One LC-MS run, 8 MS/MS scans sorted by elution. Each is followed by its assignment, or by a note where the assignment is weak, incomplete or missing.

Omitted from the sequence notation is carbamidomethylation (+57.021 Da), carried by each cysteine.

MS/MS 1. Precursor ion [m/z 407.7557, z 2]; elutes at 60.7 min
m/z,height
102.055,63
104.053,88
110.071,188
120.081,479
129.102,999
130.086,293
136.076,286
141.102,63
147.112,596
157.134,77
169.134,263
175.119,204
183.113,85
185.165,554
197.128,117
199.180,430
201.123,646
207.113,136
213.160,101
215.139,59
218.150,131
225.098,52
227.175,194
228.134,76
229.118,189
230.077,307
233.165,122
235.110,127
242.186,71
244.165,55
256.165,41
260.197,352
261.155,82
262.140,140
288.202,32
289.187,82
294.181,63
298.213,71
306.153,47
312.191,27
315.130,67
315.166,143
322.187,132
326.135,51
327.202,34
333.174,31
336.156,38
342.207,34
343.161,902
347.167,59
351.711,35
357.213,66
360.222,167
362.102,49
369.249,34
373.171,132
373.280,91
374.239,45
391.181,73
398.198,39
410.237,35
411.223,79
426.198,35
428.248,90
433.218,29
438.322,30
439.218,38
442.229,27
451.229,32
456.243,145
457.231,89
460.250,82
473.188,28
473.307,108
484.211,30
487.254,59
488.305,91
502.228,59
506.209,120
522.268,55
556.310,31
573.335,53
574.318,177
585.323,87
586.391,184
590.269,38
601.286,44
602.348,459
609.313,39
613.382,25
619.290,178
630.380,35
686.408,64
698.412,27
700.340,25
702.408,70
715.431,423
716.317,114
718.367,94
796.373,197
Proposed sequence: VLNDILK, probability 0.95
Molecular formula: C37H67N9O11 | Matched intensity: 38% | Measured neutral mass: 813.497 Da | Residues the ladder does not order: none
Marked peaks:
ion	m/z
y1-H2O	129.102
y1-NH3	130.086
y1	147.112
a2	185.165
b2	213.160
y2-H2O	242.186
y2	260.197
b3	327.202
LND internal	343.161
y3	373.280
b4	442.229
LNDI internal	456.243
y4	488.305
y5-NH3	585.323
y5	602.348
y6-NH3	698.412
y6	715.431

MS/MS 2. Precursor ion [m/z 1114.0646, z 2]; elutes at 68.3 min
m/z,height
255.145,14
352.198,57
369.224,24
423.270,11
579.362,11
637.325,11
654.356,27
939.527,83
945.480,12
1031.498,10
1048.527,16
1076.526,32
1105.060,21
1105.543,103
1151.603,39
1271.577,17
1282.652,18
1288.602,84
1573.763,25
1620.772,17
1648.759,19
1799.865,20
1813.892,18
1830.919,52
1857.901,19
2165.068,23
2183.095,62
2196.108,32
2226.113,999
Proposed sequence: RLASPEYQMPDSTTAPLPPR, probability 0.90
Molecular formula: C97H155N27O31S | Matched intensity: 35% | Measured neutral mass: 2226.115 Da | Residues the ladder does not order: R1-S4, P5-E6, Y7-Q8, P10-D11, S12-A15, P16-L17, P18-R20
Marked peaks:
ion	m/z
y2-NH3	255.145
y3-NH3	352.198
y3	369.224
y5	579.362
b6-NH3	637.325
b6	654.356
y9	939.527
b8	945.480
a9	1048.527
b9	1076.526
p-H2O++	1105.060
p-NH3++	1105.543
y11	1151.603
b11-NH3	1271.577
y12	1282.652
b11	1288.602
y14	1573.763
a15	1620.772
b15	1648.759
y16	1799.865

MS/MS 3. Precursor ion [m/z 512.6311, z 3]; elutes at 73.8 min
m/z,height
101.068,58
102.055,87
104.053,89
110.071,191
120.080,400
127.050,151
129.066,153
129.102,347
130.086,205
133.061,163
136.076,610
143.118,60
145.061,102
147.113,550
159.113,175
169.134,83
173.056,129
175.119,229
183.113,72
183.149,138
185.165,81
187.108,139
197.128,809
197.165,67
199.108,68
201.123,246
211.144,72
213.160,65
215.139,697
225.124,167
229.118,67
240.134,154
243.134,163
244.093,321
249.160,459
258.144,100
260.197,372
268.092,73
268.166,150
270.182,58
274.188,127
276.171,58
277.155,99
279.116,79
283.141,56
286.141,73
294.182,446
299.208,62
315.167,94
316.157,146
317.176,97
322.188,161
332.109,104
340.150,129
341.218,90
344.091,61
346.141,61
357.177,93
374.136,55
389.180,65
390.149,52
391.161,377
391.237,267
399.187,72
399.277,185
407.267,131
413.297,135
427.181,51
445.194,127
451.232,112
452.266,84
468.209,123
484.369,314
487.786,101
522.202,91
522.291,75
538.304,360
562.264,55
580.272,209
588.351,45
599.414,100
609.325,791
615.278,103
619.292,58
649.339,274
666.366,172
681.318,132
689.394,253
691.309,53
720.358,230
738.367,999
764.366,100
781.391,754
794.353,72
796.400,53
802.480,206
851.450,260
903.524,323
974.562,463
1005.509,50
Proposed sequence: unassigned
Measured neutral mass: 1534.871 Da

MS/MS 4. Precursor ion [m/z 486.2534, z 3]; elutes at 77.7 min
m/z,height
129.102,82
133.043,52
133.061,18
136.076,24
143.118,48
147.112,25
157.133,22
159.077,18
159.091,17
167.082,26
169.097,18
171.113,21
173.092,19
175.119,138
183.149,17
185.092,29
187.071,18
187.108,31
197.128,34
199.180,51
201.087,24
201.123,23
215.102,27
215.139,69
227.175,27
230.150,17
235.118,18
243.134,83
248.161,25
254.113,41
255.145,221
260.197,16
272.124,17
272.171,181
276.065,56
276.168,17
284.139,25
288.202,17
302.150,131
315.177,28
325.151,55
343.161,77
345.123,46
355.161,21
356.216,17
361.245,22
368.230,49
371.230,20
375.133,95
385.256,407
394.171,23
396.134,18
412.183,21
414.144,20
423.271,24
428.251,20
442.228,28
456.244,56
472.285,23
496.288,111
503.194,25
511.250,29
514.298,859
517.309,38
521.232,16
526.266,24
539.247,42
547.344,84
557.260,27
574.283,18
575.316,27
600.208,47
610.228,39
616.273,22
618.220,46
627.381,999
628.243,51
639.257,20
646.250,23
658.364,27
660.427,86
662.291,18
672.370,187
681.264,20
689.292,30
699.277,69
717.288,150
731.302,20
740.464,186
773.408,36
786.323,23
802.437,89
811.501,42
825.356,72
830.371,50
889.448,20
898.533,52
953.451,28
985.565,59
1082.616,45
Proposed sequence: VDCPSSAIIEIPR, probability 0.99
Molecular formula: C62H105N17O21S | Matched intensity: 68% | Measured neutral mass: 1455.738 Da | Residues the ladder does not order: V1-D2
Marked peaks:
ion	m/z
immonium C(cam)	133.043
SA internal	159.077
PS-H2O internal	167.082
y1	175.119
PS internal	185.092
a2	187.108
II-CO internal	199.180
b2	215.102
IE-CO internal	215.139
II internal	227.175
IE internal	243.134
PSS-H2O internal	254.113
y2-NH3	255.145
PSS internal	272.124
y2	272.171
DC internal	276.065
PSSA internal	343.161
CPS internal	345.123
IIE internal	356.216
y3-NH3	368.230
b3	375.133
y3	385.256
PSSAI internal	456.244
y4-H2O	496.288
y4	514.298
y5	627.381
b6-H2O	628.243
b6	646.250
a7	689.292
b7-H2O	699.277
b7	717.288
y6	740.464
y7	811.501
b8	830.371
y8	898.533
y9	985.565
y10	1082.616

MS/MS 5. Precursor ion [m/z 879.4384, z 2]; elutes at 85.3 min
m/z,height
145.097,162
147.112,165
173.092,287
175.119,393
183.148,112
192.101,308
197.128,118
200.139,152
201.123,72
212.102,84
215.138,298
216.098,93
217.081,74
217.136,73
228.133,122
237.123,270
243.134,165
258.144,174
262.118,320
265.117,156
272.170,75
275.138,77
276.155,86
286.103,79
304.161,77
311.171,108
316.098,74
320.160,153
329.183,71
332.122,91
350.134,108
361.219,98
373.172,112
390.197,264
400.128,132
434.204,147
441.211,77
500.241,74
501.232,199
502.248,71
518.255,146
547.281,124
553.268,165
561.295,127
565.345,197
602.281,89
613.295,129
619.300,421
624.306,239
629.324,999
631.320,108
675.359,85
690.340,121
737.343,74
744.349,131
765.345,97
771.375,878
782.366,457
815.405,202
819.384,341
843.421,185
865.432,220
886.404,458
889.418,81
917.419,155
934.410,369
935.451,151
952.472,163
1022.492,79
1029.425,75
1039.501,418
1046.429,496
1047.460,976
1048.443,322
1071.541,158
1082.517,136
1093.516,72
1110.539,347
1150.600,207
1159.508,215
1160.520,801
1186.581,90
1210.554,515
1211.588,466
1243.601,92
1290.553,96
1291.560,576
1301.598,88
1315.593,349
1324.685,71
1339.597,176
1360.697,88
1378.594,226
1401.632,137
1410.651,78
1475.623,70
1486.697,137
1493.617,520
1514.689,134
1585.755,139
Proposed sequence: TAFNLTASGIYTQNEK, probability 0.99
Molecular formula: C77H120N20O27 | Matched intensity: 24% | Measured neutral mass: 1756.862 Da | Residues the ladder does not order: T1-A2, G9-I10
Marked peaks:
ion	m/z
a2	145.097
y1	147.112
b2	173.092
ASG internal	216.098
y2-H2O	258.144
y2	276.155
NLT-H2O internal	311.171
b3	320.160
NLT internal	329.183
y3-NH3	373.172
y3	390.197
b4	434.204
y4-H2O	500.241
y4-NH3	501.232
y4	518.255
b5	547.281
y5-NH3	602.281
y5	619.300
y6-NH3	765.345
y6	782.366
y8-NH3	935.451
y8	952.472
y9	1039.501
y10-NH3	1093.516
y10	1110.539
y11	1211.588

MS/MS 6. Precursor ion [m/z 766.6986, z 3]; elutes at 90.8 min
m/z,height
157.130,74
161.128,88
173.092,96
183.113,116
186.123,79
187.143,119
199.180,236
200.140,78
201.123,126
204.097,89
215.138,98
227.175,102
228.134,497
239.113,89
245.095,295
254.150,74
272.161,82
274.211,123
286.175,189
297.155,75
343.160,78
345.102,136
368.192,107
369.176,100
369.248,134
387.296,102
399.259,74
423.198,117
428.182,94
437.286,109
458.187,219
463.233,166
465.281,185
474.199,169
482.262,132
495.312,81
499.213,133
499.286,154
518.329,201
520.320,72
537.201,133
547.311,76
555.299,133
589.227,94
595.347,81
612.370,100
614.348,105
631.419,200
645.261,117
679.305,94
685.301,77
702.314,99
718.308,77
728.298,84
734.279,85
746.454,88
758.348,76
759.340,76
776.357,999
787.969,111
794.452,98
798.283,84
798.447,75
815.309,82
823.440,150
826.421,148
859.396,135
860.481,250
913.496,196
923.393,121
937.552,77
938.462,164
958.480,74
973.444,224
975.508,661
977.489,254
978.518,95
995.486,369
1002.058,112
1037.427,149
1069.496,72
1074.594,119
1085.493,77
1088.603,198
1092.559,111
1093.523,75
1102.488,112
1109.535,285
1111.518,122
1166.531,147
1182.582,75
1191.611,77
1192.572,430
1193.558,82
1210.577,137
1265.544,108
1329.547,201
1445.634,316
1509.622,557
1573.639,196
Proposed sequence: INVTALLPM[Oxidation]YENM[Oxidation]PSENAMK, probability 0.99
Molecular formula: C98H160N24O33S3 | Matched intensity: 32% | Measured neutral mass: 2297.074 Da | Residues the ladder does not order: I1-N2, V3-A5, P8-M9, Y10-E11, S15-E16, N17-K20
Marked peaks:
ion	m/z
a2	200.140
b2	228.134
VTA-H2O internal	254.150
VTA internal	272.161
TAL internal	286.175
TALL internal	399.259
y4	463.233
b5-NH3	482.262
PSENA internal	499.213
b5	499.286
PM[Oxidation]YE internal	537.201
b6-NH3	595.347
b6	612.370
y6	679.305
y7-H2O	758.348
y7	776.357
PM[Oxidation]YENM[Oxidation] internal	798.283
y8-CH4SO	859.396
y8	923.393
y9-CH4SO	973.444
y9	1037.427
y11-CH4SO	1265.544
y11	1329.547
y13-CH4SO	1509.622
y13	1573.639

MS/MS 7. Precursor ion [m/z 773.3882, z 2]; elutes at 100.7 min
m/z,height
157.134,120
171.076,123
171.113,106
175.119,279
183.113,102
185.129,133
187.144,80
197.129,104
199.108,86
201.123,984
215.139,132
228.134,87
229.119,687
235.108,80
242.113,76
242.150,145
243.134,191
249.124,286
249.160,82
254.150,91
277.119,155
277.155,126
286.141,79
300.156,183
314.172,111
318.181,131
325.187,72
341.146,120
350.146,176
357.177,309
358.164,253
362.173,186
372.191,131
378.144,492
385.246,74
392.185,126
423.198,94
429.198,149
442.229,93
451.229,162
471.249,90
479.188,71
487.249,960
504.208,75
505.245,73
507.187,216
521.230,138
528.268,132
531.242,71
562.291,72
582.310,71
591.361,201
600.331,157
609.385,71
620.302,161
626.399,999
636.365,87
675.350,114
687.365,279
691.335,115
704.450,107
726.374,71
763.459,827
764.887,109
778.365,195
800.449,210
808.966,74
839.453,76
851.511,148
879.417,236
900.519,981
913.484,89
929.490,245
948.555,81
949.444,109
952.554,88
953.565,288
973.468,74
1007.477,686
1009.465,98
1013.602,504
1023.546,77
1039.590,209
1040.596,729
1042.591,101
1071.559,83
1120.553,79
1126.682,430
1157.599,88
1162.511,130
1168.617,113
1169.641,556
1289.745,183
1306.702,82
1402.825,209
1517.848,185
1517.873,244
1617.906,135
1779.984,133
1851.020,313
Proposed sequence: [Gln->pyro-Glu]-QEHESTFLGFVLR, probability 0.90
Molecular formula: C71H104N18O21 | Matched intensity: 11% | Measured neutral mass: 1544.762 Da | Residues the ladder does not order: Q1-H3, G9-L12
Marked peaks:
ion	m/z
y1	175.119
a3	350.146
b3	378.144
a4	479.188
b4	507.187
y5	591.361
y6	704.450
p-NH3++	764.887
y7	851.511
y8	952.554
y9	1039.590
y10	1168.617
Looks chimeric with: DLQLAYVDLYLIHHPVGVVR, charge 3, m/z 774.10; its peaks: b2 229.119, b3 357.177, y6 626.399, y7 763.459, y8 900.519, y9 1013.602, y10 1126.682, y11 1289.745, y12 1402.825, y13 1517.848, y15 1779.984, y16 1851.020

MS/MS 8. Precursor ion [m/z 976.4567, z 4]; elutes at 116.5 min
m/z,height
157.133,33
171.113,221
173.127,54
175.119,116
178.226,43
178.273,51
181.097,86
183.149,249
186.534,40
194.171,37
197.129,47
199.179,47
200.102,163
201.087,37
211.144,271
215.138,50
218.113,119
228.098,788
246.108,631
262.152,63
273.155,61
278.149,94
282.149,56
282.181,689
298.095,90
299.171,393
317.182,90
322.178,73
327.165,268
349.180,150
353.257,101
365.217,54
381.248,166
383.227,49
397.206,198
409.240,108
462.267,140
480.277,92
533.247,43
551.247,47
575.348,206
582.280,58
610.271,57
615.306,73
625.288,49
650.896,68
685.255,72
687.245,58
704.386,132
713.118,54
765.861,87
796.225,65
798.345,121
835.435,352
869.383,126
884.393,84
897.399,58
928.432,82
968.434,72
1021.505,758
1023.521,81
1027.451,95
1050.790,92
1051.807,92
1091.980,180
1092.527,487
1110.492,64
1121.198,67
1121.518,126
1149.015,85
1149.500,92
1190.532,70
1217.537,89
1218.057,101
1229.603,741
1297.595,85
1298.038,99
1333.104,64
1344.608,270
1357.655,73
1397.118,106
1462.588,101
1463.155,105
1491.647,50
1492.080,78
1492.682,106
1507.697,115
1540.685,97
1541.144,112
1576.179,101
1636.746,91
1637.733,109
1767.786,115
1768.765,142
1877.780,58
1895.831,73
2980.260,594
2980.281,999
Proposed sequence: SGTVPTPLAVGMGAACHIASQEMEYDHAWMELLSSR, probability 0.90
Molecular formula: C167H260N46O54S4 | Matched intensity: 55% | Measured neutral mass: 3901.798 Da | Residues the ladder does not order: S1-T3, V4-L8, A9-V10, G11-I18, A19-E22, Y25-D26, H27-A28
Marked peaks:
ion	m/z
AV internal	171.113
y1	175.119
PL-CO internal	183.149
VP internal	197.129
GAA internal	200.102
PL internal	211.144
a3	218.113
b3-H2O	228.098
b3	246.108
y2	262.152
PLA internal	282.181
CH internal	298.095
b4-H2O	327.165
y3	349.180
PLAV internal	381.248
TPLA internal	383.227
y4	462.267
y5	575.348
y10++	615.306
y6	704.386
y7	835.435
y14++	884.393
y8	1021.505
y28+++	1050.790
y18++	1091.980
y10	1229.603
b27-H2O++	1397.118
y12	1507.697
y13	1636.746
y14	1767.786
y26	2980.281

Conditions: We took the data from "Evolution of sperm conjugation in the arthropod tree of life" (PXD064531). Digestion protease: trypsin. The measurements were made on Orbitrap Fusion Lumos.